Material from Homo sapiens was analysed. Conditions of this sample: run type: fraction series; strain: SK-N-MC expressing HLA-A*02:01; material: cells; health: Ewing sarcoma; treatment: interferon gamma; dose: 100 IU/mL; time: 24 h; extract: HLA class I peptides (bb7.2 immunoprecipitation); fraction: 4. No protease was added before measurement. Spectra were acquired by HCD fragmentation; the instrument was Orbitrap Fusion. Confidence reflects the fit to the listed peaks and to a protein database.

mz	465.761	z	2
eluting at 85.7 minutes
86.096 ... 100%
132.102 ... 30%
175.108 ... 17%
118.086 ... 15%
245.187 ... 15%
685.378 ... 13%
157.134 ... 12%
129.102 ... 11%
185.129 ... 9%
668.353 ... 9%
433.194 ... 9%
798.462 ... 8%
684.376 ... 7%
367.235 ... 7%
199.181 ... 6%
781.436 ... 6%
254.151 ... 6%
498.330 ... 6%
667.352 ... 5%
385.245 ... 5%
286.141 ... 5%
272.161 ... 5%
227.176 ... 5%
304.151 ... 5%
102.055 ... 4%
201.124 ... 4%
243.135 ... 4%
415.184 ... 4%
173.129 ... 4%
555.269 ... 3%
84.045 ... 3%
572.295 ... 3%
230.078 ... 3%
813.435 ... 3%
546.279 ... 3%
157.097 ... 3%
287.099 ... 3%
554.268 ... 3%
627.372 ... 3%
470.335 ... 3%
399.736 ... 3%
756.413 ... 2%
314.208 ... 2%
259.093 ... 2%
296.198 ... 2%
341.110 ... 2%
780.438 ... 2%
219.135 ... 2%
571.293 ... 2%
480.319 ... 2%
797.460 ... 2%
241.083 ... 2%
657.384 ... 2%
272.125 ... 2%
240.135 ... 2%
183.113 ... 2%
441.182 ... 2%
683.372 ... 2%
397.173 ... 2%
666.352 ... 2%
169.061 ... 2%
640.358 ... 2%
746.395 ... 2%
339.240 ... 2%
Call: ALSLLEEGV (0.99)
Modified residues: none
Elemental formula: C41H71N9O15
Bond coverage: 7 of 8
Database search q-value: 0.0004
Protein: Nuclear pore complex protein Nup205 (NUP205, Q92621)
Species: Homo sapiens
Observed mass: 929.507 Da
Marked peaks:
86.10 immonium L/I
175.11 y2
118.09 y1
157.13 a2
185.13 b2
433.19 y4
367.24 b4-H2O
199.18 internal LL-CO
254.15 b3-H2O
498.33 b5
385.25 b4
286.14 y3-H2O
272.16 b3
227.18 internal LL
304.15 y3
102.06 immonium E
201.12 internal LS
243.14 internal LE
415.18 y4-H2O
173.13 internal LS-CO
84.05 immonium E-H2O
813.44 b8
546.28 y5
157.10 y2-H2O
627.37 b6
470.34 a5
756.41 b7
314.21 internal LSL
259.09 internal EE
296.20 internal LSL-H2O
480.32 b5-H2O
241.08 internal EE-H2O
183.11 internal LS-H2O
746.40 y7